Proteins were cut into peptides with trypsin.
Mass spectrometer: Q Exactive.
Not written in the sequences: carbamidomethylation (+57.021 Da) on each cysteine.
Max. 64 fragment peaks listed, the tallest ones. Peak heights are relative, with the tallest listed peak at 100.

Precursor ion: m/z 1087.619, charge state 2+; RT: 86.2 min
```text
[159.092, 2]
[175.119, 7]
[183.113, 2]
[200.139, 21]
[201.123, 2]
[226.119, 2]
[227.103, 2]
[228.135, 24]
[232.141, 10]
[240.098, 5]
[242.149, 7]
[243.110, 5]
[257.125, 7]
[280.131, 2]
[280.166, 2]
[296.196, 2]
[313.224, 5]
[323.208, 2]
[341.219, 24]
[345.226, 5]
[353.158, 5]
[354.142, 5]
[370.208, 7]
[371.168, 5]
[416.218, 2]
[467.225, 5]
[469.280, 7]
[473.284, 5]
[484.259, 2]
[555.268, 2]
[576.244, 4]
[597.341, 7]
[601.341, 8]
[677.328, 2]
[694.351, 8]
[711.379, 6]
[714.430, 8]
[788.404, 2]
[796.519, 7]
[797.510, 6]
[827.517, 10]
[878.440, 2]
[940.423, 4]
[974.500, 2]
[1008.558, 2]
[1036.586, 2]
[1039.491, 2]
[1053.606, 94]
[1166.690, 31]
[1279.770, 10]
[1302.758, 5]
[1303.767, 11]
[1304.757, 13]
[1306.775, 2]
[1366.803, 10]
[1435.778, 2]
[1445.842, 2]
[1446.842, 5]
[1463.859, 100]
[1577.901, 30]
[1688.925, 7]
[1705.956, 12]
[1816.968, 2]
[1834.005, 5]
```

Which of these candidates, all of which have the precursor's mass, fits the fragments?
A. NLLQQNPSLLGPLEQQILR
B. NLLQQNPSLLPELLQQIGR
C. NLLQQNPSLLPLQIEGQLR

B, sequence NLLQQNPSLLPELLQQIGR. b and y ion matches: 15 for A, 21 for B and 16 for C.

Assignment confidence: 99%
Assigned peaks:
175.119 y1
183.113 internal-SL-H2O
200.139 a2
201.123 internal-SL
227.103 internal-PE
228.135 b2
232.141 y2
242.149 internal-LQ
243.110 internal-QN
257.125 internal-QQ
313.224 a3
323.208 b3-H2O
341.219 b3
345.226 y3
370.208 internal-LQQ
371.168 internal-QQN
469.280 b4
473.284 y4
597.341 b5
601.341 y5
694.351 b6-NH3
711.379 b6
714.430 y6
827.517 y7
878.440 b8-NH3
1008.558 b9
1036.586 y9-NH3
1053.606 y9
1166.690 y10
1279.770 y11
1366.803 y12
1445.842 y13-H2O
1446.842 y13-NH3
1463.859 y13
1577.901 y14
1688.925 y15-NH3
1705.956 y15
1834.005 y16